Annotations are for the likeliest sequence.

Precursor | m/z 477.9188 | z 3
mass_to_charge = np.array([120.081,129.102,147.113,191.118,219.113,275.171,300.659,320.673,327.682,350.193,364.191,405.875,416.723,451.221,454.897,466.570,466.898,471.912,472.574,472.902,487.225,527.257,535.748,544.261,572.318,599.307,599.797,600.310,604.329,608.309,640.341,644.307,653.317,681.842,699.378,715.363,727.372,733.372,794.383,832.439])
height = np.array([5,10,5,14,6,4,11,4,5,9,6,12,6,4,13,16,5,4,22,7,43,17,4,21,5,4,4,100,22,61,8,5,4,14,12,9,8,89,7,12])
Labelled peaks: 147.113 is y1; 275.171 is y2; 604.329 is y5; 733.372 is y6; 832.439 is y7; 416.723 is y7 2+; 487.225 is b4; 600.310 is b5; 300.659 is b5 2+; 699.378 is b6; 350.193 is b6 2+; 129.102 is y1-H2O; 715.363 is y6-H2O; 572.318 is a5; 471.912 is precursor-H2O 3+
Candidate: RDTNLVESEIQK
Est. probability: 99%
PTMs: none; Formula: C59H102N18O23; Monoisotopic mass: 1430.7365 Da; Precursor error: -1.4 ppm; Bonds covered: 6 of 11; Observed mass: 1430.735 Da; Residues whose order the peaks leave open: R1-N4, S8-I10
Another precursor seems to contribute: AFKWSSSLNEHK (3+, m/z 478.58): 219.113 is b2; 527.257 is y4; 640.341 is y5; 727.372 is y6; 794.383 is b7

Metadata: Recorded for this sample: run type: standard. The experiment used HCD for fragmentation. The sample consists of synthetic peptides.